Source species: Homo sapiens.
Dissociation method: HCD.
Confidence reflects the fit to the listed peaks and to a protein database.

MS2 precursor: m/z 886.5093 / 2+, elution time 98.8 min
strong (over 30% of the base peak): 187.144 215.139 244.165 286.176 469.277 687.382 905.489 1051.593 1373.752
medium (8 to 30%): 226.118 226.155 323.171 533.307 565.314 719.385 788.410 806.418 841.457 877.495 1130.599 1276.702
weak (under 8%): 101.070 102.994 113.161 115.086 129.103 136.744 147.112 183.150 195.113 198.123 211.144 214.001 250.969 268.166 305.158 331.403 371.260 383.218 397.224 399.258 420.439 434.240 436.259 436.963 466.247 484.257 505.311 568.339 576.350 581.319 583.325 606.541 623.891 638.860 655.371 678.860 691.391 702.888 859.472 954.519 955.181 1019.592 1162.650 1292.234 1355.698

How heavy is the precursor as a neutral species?
1771.004 Da, found by subtracting 1.00728 from the m/z and multiplying the difference by 2.

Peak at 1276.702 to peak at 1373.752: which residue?
The difference is 97.050, which corresponds to proline (P), residue mass 97.053.

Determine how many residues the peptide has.
It has 16 residues.

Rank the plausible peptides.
{"TLALPPQPLWSVPQPK": "99%"}

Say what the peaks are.
101.07: imm Q, 129.10: y(1)-H2O, 147.11: y(1), 183.15: LP-CO internal, 187.14: a(2), 195.11: PP internal, 198.12: PQ-CO internal, 211.14: LP internal, 215.14: b(2), 226.12: PQ internal, 226.16: y(2)-H2O, 244.17: y(2), 268.17: b(3)-H2O, 286.18: b(3), 323.17: PPQ internal, 397.22: PLW internal, 399.26: b(4), 469.28: y(4), 484.26: PLWS internal, 533.31: PPQPL internal, 568.34: y(5), 581.32: y(10)-H2O^2, 583.33: PLWSV internal, 638.86: y(11)^2, 655.37: y(6), 687.38: y(12)^2, 719.39: PPQPLW internal, 841.46: y(7), 877.50: p-H2O^2, 1051.59: y(9), 1276.70: y(11), 1373.75: y(12)

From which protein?
Beta-casein (CSN2, P05814), residues 160 to 175.

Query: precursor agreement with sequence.
Expected m/z 886.5089; deviation +0.5 ppm.

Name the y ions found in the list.
y1, y2, y4, y5, y6, y7, y9, y11 and y12.